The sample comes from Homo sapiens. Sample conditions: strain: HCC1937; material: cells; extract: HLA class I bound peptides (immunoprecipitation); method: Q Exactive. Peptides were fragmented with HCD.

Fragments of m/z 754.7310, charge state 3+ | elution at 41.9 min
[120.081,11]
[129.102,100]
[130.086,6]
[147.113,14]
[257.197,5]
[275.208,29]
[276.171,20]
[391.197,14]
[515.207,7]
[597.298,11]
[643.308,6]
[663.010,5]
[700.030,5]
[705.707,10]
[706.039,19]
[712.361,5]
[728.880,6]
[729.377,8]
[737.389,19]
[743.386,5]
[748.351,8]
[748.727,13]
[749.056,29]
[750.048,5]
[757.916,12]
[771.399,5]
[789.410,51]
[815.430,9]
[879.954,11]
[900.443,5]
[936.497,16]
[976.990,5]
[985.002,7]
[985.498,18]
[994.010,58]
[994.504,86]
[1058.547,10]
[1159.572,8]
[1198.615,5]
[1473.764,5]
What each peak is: 147.113 is y1 +K | 275.208 is y2 +K | 789.410 is y7 | 1159.572 is y10 +NQQ | 757.916 is y13(2+) +KKV | 815.430 is y14(2+) +D | 879.954 is y15(2+) +E | 936.497 is y16(2+) +L | 994.010 is y17(2+) +D | 663.010 is y17(3+) | 705.707 is y18(3+) +K | 276.171 is b2 +FK | 391.197 is b3 +D | 748.351 is b6 +LED | 1473.764 is b12 | 737.389 is b12(2+) | 1058.547 is b18(2+) | 129.102 is y1-H2O | 130.086 is y1-NH3 | 257.197 is y2-H2O | 771.399 is y7-H2O | 900.443 is y8-NH3 | 985.002 is y17-H2O(2+) | 728.880 is b12-NH3(2+) | 748.727 is precursor-H2O(3+) | 749.056 is precursor-NH3(3+) | 515.207 is internal-PNTSD | 643.308 is internal-PNTSDK | 120.081 is imm(F) | 706.039 is y18(3+) 13C | 729.377 is b12-NH3(2+) 13C | 994.504 is y17(2+) 13C
Best match: FKDLEDKKVNQQPNTSDKK (99%)
Mods: none; Elemental formula: C97H160N28O34; Calculated monoisotopic mass: 2261.1652 Da; Bond coverage: 10 of 18; Neutral mass: 2261.171 Da; Residues the ladder does not order: K7-V9, N10-Q12, P13-D17